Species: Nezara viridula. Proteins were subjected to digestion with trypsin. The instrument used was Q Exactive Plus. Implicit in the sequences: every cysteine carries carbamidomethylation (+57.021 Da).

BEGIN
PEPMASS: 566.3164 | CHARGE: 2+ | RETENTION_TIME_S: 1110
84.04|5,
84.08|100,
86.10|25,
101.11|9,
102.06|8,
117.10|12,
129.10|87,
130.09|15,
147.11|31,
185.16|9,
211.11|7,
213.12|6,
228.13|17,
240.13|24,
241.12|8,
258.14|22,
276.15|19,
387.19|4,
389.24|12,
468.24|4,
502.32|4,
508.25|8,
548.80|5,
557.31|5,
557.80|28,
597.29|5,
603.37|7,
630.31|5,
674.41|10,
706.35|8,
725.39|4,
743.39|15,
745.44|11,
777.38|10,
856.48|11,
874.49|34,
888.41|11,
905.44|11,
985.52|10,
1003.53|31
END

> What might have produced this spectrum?
KEIDEKIEK (0.99)

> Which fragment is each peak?
  84.04 imm. E-18
  84.08 imm. K-17
  86.10 imm. L/I
  101.11 a1
  102.06 imm. E
  129.10 y1-18
  130.09 y1-17
  147.11 y1
  240.13 b2-18
  241.12 b2-17
  258.14 b2
  276.15 y2
  389.24 y3
  468.24 b4-18
  557.31 precursor-18^2
  557.80 precursor-17^2
  597.29 b5-18
  725.39 b6-18
  743.39 b6
  856.48 b7
  874.49 y7
  985.52 b8
  1003.53 y8

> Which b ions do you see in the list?
b2, b6, b7 and b8.

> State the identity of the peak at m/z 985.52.
mz=985.52; ion=b8; description=the first 8 residues (KEIDEKIE), charge 1+

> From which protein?
Cytochrome P450 (NEZAVI_LOCUS9357, A0A9P0MPD4), residues 339 to 347.

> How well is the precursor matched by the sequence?
m/z (calc) = 566.3164; error = -0.1 ppm.